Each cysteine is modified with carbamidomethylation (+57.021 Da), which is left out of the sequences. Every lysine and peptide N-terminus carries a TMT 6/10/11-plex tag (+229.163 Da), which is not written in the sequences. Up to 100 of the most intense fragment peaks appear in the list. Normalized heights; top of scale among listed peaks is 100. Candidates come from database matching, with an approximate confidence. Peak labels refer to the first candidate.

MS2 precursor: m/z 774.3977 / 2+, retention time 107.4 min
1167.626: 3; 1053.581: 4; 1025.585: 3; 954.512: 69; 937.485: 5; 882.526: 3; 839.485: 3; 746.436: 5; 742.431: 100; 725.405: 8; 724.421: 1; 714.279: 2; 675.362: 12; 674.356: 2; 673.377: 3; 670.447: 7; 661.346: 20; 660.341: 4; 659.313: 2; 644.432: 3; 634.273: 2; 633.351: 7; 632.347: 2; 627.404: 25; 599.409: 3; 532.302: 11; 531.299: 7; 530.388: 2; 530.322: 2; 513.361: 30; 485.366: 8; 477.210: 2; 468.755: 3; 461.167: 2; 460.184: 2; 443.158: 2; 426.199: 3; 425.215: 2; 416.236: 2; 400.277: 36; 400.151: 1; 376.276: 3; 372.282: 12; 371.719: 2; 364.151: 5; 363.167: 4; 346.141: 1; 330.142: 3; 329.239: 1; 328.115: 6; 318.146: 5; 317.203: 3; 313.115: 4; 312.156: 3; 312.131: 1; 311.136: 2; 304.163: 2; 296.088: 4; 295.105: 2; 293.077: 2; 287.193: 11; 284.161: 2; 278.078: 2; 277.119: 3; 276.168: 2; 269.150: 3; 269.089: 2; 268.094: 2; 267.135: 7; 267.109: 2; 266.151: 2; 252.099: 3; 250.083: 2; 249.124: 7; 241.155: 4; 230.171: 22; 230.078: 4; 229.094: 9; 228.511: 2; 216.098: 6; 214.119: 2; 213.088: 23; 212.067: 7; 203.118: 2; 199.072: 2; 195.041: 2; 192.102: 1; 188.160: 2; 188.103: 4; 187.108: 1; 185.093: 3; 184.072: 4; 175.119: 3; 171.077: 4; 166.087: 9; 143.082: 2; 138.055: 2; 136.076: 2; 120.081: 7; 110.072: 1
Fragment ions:
- y1, 166.087
- y2, 267.135
- b1, 287.193
- b2, 400.277
- b3, 513.361
- b4, 627.404
- b5, 742.431
- b6, 839.485
- b7, 954.512
- b8, 1053.581
- b9, 1167.626
- y2-H2O, 249.124
- y3-H2O, 363.167
- y3-NH3, 364.151
- y4-H2O, 477.210
- b5-H2O, 724.421
- b5-NH3, 725.405
- b7-NH3, 937.485
- a2, 372.282
- a3, 485.366
- a4, 599.409
- a8, 1025.585
- DP-CO internal, 185.093
- NT-CO internal, 188.103
- DP internal, 213.088
- VN internal, 214.119
- NT internal, 216.098
- NN internal, 229.094
- ND internal, 230.078
- NNT-H2O internal, 312.131
- PDV internal, 312.156
- DPD internal, 328.115
- NNT internal, 330.142
- PDVN internal, 426.199
- immonium F, 120.081
- intact tag, 230.171
Candidates:
* GLINDPDVNNTF - confident
Formula: C65[13C]4H107N16[15N]O23
Error: -1.4 ppm
Share of listed intensity explained: 69%
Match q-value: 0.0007
From protein: Phospho-2-dehydro-3-deoxyheptonate aldolase, tyrosine-inhibited (ARO4, P32449)
Protein positions: 121-132
Species: Saccharomyces cerevisiae
Measured neutral mass: 1546.781 Da
Peptide ends: one end was not made by the enzyme
Order taken from the database: none

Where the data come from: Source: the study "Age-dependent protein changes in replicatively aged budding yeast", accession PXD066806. The sample under study is from Saccharomyces cerevisiae. Protease used: trypsin. Data acquired on Q Exactive.